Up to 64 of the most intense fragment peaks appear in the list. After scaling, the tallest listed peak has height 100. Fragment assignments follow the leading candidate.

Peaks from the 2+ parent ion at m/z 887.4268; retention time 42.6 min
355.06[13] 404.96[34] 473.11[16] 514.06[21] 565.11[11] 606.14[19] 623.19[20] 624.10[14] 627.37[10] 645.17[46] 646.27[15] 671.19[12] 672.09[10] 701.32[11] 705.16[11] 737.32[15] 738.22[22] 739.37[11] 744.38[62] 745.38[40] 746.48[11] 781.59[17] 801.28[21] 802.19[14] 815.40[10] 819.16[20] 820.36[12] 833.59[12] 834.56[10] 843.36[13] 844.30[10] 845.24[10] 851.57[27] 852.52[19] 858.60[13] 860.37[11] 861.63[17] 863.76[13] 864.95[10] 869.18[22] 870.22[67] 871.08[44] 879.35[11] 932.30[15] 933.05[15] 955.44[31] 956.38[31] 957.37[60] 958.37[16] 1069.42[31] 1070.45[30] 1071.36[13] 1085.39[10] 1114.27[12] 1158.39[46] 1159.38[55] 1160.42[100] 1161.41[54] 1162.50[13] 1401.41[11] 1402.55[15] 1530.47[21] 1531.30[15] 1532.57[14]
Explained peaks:
y9 955.44
y10 +N 1069.42
b5 606.14
b6 +V 705.16
b7 +N 819.16
b13 1401.41
b14 +E 1530.47
y3-H2O 355.06
b7-H2O 801.28
b7 13C 820.36
b14 13C 1531.30
Best hit: VNMTC(cam)VNPETGVVEPK
Assignment confidence: fairly high
Chemical formula: C74H124N20O26S2
Calculated mass: 1772.8437 Da
Measured neutral mass: 1772.839 Da
Order taken from the database: V1-C5, P8-V13, P15-K16

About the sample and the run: Enzymatic digestion was performed using trypsin. Fragmentation was done with CID. Fragments were measured at unit resolution, so match them within 0.5 m/z.